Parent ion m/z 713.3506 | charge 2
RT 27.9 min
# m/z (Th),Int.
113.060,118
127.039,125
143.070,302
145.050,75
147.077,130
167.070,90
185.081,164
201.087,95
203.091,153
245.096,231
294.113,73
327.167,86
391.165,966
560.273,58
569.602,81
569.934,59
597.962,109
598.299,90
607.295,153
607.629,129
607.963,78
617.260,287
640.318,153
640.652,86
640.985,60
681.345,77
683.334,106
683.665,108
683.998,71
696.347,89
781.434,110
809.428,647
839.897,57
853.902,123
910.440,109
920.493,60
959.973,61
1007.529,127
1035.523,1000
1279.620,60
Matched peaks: 147.077 (y1 +Q); 294.113 (y2 +M[+15.9949]); 391.165 (y3 +P); 617.260 (y5 +PE); 696.347 (b7); 809.428 (b8 +L); 1035.523 (b10 +PE); 1279.620 (b12 +PM[+15.9949]); 327.167 (y3-CH4SO); 607.295 (b6-H2O); 781.434 (a8); 1007.529 (a10); 681.345 (precursor-CH4SO++); 245.096 (internal PM[+15.9949])
Peptide matches:
  DGARPQALPEPM[+15.9949]Q 0.90
Modified residues: oxidation on M12
Molecular formula: C59H96N18O21S
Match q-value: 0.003
Protein match: Chromogranin-A (CHGA, P10645)
Position in protein: 147-159
Organism: Homo sapiens
Residues the ladder does not order: D1-A7, P9-E10

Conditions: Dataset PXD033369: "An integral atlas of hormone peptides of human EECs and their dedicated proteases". Origin (species): Homo sapiens. The sample: genotype: wild type. Prep note: protease digestion skipped. MS instrument: Orbitrap Exploris 480.